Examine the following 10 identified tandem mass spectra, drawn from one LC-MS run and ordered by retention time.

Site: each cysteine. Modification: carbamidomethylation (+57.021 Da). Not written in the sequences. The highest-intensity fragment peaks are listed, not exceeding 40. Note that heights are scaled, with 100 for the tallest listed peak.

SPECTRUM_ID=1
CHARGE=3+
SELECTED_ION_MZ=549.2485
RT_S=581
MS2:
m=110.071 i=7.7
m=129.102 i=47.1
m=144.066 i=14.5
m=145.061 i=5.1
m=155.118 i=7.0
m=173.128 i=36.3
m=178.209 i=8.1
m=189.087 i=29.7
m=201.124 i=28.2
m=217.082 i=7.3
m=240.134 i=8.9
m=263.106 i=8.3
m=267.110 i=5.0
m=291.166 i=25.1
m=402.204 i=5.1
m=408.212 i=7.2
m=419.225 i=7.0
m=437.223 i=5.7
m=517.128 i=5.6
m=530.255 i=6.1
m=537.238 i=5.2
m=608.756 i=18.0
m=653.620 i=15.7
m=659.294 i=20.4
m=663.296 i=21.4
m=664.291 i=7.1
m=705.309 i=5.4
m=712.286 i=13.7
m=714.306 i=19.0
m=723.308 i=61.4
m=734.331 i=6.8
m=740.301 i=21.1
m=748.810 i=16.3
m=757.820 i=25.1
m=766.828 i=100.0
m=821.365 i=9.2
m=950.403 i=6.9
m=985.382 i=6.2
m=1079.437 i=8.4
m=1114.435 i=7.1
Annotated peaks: 291.166 (y(3)) | 419.225 (y(4)) | 663.296 (y(6)) | 734.331 (y(7)) | 821.365 (y(8)) | 950.403 (y(9)) | 1079.437 (y(10)) | 608.756 (y(11)^2) | 723.308 (y(13)^2) | 766.828 (y(14)^2) | 201.124 (b(2)) | 145.061 (y(2)-H2O) | 402.204 (y(4)-NH3) | 530.255 (y(5)-H2O) | 714.306 (y(13)-H2O^2) | 757.820 (y(14)-H2O^2) | 173.128 (a(2)) | 189.087 (ST internal) | 217.082 (ES internal) | 267.110 (HE internal) | 110.071 (imm. H) | 664.291 (y(6) M+1)
Suggested sequence: LSTQHEESADEQKGS (prob. 99%)
Precursor error: +0.6 ppm; Stretches of unproven order: T3-Q4, D10-E11, K13-S15

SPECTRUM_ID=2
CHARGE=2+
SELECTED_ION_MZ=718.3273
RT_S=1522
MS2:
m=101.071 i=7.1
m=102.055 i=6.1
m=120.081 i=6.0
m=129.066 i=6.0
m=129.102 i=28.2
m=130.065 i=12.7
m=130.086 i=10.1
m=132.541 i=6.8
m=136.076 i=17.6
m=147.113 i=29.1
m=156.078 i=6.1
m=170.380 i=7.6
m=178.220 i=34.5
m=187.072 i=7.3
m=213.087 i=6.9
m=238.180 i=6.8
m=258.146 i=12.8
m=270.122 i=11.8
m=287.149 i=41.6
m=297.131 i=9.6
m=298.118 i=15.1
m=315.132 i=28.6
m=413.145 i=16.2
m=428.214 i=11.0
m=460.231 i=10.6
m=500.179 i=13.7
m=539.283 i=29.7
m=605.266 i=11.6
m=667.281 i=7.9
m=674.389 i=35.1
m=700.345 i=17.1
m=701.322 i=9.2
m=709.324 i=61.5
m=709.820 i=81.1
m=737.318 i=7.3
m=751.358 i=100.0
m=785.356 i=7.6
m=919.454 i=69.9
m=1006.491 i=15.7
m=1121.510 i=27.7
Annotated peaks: 147.113 (y(1)) | 539.283 (y(4)) | 751.358 (y(6)) | 919.454 (y(8)) | 460.231 (y(8)^2) | 1006.491 (y(9)) | 1121.510 (y(10)) | 129.102 (y(1)-H2O) | 130.086 (y(1)-NH3) | 258.146 (y(2)-NH3) | 298.118 (b(2)-NH3) | 413.145 (b(3)-NH3) | 500.179 (b(4)-NH3) | 667.281 (b(6)-H2O) | 101.071 (a(1)) | 287.149 (a(2)) | 709.324 (precursor-H2O^2) | 709.820 (precursor-NH3^2) | 213.087 (PD internal) | 605.266 (PDTYQ internal) | 136.076 (imm. Y)
Suggested sequence: QWDSPAPDTYQK (prob. 99%)
Precursor error: -1.1 ppm; Stretches of unproven order: Q1-W2, P5-A6, P7-D8, T9-Q11

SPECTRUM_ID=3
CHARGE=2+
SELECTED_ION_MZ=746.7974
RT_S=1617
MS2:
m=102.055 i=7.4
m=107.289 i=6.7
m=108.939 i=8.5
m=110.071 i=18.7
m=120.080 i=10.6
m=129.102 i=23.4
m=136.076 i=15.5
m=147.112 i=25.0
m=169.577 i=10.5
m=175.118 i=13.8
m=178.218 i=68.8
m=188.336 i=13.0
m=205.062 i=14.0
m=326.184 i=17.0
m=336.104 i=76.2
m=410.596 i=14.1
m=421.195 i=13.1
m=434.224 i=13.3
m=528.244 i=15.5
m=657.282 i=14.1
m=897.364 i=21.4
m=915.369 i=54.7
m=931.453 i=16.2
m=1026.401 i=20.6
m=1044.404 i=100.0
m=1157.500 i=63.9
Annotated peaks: 326.184 (y(3)) | 528.244 (y(5)) | 657.282 (y(6)) | 915.369 (y(8)) | 1044.404 (y(9)) | 1157.500 (y(10)) | 205.062 (b(2)) | 336.104 (b(3)) | 897.364 (y(8)-H2O) | 1026.401 (y(9)-H2O) | 102.055 (imm. E) | 110.071 (imm. H)
Suggested sequence: M(+15.99)GMIEEEESDHLG (prob. 90%); else MGM(+15.99)IEEEESDHLG (prob. 5%)
Precursor error: -3.7 ppm; Stretches of unproven order: M1-G2, S9-D10, H11-G13

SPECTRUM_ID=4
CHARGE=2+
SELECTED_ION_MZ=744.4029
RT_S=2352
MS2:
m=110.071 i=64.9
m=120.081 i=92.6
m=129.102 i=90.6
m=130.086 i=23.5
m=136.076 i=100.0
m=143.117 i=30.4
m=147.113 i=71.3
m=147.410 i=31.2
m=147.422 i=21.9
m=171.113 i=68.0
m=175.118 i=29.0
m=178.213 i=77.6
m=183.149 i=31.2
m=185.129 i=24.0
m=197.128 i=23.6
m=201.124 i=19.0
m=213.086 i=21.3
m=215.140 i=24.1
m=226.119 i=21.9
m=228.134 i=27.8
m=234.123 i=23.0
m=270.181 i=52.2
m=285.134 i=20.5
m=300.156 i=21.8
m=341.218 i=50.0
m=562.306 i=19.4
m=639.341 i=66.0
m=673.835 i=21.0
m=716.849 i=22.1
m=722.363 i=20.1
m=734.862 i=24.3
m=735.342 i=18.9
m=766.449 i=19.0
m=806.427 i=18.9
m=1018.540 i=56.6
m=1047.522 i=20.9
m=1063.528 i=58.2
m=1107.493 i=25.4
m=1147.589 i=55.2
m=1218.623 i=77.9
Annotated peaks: 147.113 (y(1)) | 1018.540 (y(9)) | 1147.589 (y(10)) | 1218.623 (y(11)) | 171.113 (b(2)) | 270.181 (b(3)) | 341.218 (b(4)) | 129.102 (y(1)-H2O) | 130.086 (y(1)-NH3) | 143.117 (a(2)) | 300.156 (VAE internal)
Suggested sequence: GLVAEEDLQSLSVK (prob. 90%)
Precursor error: +2.3 ppm; Stretches of unproven order: G1-L2, E6-V13

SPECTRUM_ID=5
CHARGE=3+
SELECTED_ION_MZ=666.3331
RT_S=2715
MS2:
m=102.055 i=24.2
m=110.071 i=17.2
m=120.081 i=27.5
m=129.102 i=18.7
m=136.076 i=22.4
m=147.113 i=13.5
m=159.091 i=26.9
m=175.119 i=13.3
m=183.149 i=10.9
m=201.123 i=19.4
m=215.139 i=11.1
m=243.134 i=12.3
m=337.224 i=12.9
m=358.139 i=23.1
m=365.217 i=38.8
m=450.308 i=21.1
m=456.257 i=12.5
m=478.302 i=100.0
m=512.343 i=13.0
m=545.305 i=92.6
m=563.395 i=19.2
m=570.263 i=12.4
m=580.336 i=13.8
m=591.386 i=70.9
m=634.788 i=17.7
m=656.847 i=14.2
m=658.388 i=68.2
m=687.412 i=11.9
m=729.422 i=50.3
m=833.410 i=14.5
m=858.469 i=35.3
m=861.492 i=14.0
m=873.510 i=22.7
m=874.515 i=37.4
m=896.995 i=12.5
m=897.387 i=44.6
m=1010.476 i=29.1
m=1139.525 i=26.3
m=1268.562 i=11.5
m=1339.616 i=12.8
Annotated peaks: 545.305 (y(5)) | 658.388 (y(6)) | 729.422 (y(7)) | 365.217 (y(7)^2) | 858.469 (y(8)) | 897.387 (b(8)) | 1010.476 (b(9)) | 1139.525 (b(10)) | 570.263 (b(10)^2) | 1268.562 (b(11)) | 634.788 (b(11)^2) | 1339.616 (b(12)) | 833.410 (b(15)^2) | 215.139 (EL-CO internal) | 243.134 (EL internal) | 456.257 (GRLE internal) | 102.055 (imm. E) | 110.071 (imm. H)
Suggested sequence: SELEHSVDLEEALGRLEA (prob. 90%)
Precursor error: +1.3 ppm; Stretches of unproven order: S1-D8, G14-R15, L16-A18

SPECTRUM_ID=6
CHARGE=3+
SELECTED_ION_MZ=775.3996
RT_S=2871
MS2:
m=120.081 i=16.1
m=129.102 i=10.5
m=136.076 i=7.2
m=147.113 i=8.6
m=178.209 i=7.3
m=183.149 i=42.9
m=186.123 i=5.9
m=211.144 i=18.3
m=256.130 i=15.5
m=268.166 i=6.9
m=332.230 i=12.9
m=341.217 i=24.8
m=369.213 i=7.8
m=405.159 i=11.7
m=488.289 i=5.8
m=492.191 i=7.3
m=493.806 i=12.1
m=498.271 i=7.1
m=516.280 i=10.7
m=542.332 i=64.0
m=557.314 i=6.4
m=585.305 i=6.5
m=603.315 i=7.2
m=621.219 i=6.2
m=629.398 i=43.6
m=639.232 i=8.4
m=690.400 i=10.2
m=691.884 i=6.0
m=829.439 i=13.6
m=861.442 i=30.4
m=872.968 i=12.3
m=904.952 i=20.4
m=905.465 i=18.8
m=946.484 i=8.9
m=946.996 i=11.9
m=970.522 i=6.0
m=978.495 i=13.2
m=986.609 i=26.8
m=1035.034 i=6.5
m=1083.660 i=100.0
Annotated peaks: 147.113 (y(1)) | 332.230 (y(3)) | 629.398 (y(6)) | 986.609 (y(9)) | 493.806 (y(9)^2) | 1083.660 (y(10)) | 542.332 (y(10)^2) | 861.442 (y(15)^2) | 904.952 (y(16)^2) | 978.495 (y(17)^2) | 1035.034 (y(18)^2) | 256.130 (b(3)) | 369.213 (b(4)) | 516.280 (b(5)) | 603.315 (b(6)) | 129.102 (y(1)-H2O) | 829.439 (y(15)-CH4SO^2) | 872.968 (y(16)-CH4SO^2) | 946.484 (y(17)-CH4SO^2) | 498.271 (b(5)-H2O) | 585.305 (b(6)-H2O) | 341.217 (a(4)) | 488.289 (a(5)) | 183.149 (PL-CO internal) | 186.123 (GK internal) | 211.144 (PL internal) | 405.159 (PFC internal) | 492.191 (SPFC internal) | 639.232 (PFCSM(+15.99) internal) | 120.081 (imm. F) | 905.465 (y(16)^2 M+1) | 946.996 (y(17)-CH4SO^2 M+1)
Suggested sequence: GPTIFSPFCSM(+15.99)PPLFPTVGKK (prob. 90%)
Precursor error: +1.1 ppm; Stretches of unproven order: G1-T3, P7-M11, P13-F15, P16-V18, G19-K20

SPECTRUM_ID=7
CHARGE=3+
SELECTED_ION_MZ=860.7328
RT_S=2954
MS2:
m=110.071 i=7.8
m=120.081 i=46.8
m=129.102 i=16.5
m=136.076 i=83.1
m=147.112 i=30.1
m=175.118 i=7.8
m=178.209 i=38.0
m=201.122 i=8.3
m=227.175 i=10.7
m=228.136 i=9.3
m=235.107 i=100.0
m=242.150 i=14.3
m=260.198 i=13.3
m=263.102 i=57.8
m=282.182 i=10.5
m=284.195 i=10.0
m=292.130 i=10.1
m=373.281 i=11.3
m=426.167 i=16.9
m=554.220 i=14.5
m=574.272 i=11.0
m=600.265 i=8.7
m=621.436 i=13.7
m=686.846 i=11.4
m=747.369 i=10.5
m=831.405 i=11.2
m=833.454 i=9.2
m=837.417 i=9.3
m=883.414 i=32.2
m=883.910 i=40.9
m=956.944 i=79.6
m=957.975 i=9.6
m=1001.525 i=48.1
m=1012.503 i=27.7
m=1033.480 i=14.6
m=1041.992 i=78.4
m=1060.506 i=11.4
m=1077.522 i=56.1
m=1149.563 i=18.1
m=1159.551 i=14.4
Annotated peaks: 147.112 (y(1)) | 260.198 (y(2)) | 373.281 (y(3)) | 1012.503 (y(9)) | 1149.563 (y(10)) | 883.414 (y(15)^2) | 956.944 (y(16)^2) | 1041.992 (y(18)^2) | 1077.522 (y(19)^2) | 263.102 (b(2)) | 426.167 (b(3)) | 554.220 (b(5)) | 129.102 (y(1)-H2O) | 1033.480 (y(18)-NH3^2) | 235.107 (a(2)) | 227.175 (LL internal) | 242.150 (AGL internal) | 292.130 (YAG internal) | 110.071 (imm. H) | 120.081 (imm. F) | 136.076 (imm. Y) | 883.910 (y(15)^2 M+1)
Suggested sequence: DFYAGLFSWDEVHHNDASDLLK picked at isotope +1 (prob. 90%)
Stretches of unproven order: D1-F2, S8-V12, H14-D19

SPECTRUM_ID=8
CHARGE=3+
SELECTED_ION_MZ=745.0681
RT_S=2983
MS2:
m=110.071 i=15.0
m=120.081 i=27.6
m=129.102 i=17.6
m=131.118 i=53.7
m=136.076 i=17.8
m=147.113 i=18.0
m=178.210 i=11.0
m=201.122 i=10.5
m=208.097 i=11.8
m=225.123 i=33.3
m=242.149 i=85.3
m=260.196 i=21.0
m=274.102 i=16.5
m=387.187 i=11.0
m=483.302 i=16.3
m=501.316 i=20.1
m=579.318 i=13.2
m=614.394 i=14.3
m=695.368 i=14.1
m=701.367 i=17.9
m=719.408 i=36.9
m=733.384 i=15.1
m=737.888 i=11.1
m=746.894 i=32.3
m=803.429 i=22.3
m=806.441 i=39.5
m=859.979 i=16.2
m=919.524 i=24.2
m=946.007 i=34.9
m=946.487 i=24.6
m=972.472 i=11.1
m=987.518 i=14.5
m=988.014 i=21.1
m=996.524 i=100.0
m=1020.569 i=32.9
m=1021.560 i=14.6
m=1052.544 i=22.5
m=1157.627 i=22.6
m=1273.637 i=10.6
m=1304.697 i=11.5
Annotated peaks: 147.113 (y(1)) | 260.196 (y(2)) | 719.408 (y(6)) | 806.441 (y(7)) | 919.524 (y(8)) | 1020.569 (y(9)) | 1157.627 (y(10)) | 579.318 (y(10)^2) | 1304.697 (y(11)) | 746.894 (y(13)^2) | 803.429 (y(14)^2) | 859.979 (y(15)^2) | 946.007 (y(17)^2) | 996.524 (y(18)^2) | 242.149 (b(2)) | 129.102 (y(1)-H2O) | 737.888 (y(13)-H2O^2) | 988.014 (y(18)-NH3^2) | 225.123 (b(2)-NH3) | 201.122 (LS internal) | 274.102 (TGD internal) | 387.187 (TGDL internal) | 110.071 (imm. H) | 120.081 (imm. F) | 1021.560 (y(9) M+1)
Suggested sequence: LQTGDLLSTFHTISPSFQLK (prob. 99%)
Precursor error: +1.5 ppm; Stretches of unproven order: L1-Q2, G4-D5, S8-T9, P15-Q18

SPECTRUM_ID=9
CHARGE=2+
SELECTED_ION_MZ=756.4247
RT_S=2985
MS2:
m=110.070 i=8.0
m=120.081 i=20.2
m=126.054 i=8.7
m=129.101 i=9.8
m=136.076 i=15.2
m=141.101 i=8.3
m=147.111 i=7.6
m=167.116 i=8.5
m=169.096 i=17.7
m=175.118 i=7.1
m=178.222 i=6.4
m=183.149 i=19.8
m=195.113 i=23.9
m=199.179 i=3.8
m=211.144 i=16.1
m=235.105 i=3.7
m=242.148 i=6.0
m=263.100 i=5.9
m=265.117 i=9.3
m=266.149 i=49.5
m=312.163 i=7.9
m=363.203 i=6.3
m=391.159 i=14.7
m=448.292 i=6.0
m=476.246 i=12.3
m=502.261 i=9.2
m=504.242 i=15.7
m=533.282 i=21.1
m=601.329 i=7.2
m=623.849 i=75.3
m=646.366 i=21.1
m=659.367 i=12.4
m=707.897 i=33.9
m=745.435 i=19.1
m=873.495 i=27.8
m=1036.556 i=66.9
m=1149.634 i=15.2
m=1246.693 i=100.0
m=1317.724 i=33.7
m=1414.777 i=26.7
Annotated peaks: 175.118 (y(1)) | 533.282 (y(5)) | 646.366 (y(6)) | 745.435 (y(7)) | 873.495 (y(8)) | 1149.634 (y(10)) | 1246.693 (y(11)) | 623.849 (y(11)^2) | 1317.724 (y(12)) | 659.367 (y(12)^2) | 1414.777 (y(13)) | 707.897 (y(13)^2) | 195.113 (b(2)) | 266.149 (b(3)) | 363.203 (b(4)) | 312.163 (y(3)-NH3) | 167.116 (a(2)) | 141.101 (PA-CO internal) | 169.096 (PA internal) | 183.149 (PI-CO internal) | 211.144 (PI internal) | 502.261 (PIYQ internal) | 601.329 (PIYQV internal) | 120.081 (imm. F) | 136.076 (imm. Y)
Suggested sequence: PPAPIYQVLGFGPR (prob. 99%)
Precursor error: +3.4 ppm; Stretches of unproven order: I5-Y6, G10-P13

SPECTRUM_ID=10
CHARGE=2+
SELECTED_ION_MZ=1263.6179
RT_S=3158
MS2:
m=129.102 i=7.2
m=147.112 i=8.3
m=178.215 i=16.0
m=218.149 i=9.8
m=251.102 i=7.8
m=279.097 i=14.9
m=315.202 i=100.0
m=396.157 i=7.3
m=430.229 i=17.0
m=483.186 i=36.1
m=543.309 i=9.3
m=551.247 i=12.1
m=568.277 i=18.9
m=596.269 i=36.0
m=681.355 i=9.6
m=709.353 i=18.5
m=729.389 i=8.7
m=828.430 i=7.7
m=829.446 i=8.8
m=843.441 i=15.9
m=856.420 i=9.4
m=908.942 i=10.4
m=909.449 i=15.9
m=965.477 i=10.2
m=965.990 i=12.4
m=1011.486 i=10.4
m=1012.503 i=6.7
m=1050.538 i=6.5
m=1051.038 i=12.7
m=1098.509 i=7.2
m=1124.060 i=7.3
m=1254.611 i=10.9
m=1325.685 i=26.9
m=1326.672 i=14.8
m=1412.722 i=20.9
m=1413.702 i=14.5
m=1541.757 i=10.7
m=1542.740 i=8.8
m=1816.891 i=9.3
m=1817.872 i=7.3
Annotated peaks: 147.112 (y(1)) | 218.149 (y(2)) | 315.202 (y(3)) | 430.229 (y(4)) | 543.309 (y(5)) | 729.389 (y(6)) | 843.441 (y(7)) | 1325.685 (y(11)) | 1412.722 (y(12)) | 1541.757 (y(13)) | 1816.891 (y(15)) | 908.942 (y(15)^2) | 965.477 (y(16)^2) | 1050.538 (y(18)^2) | 1124.060 (y(19)^2) | 279.097 (b(2)) | 483.186 (b(4)) | 596.269 (b(5)) | 709.353 (b(6)) | 856.420 (b(7)) | 129.102 (y(1)-H2O) | 251.102 (a(2)) | 568.277 (a(5)) | 681.355 (a(6)) | 828.430 (a(7)) | 1254.611 (precursor-NH3^2) | 829.446 (a(7) M+1) | 909.449 (y(15)^2 M+1) | 965.990 (y(16)^2 M+1) | 1051.038 (y(18)^2 M+1) | 1326.672 (y(11) M+1) | 1542.740 (y(13) M+1) | 1817.872 (y(15) M+1)
Suggested sequence: DYFGLLFQESPEQKNWLDPAK picked at isotope +1 (prob. 85%)
Stretches of unproven order: D1-Y2, P11-K14

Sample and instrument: MS2 spectra: HCD, acquired on Orbitrap Fusion ETD. Material: synthetic peptides.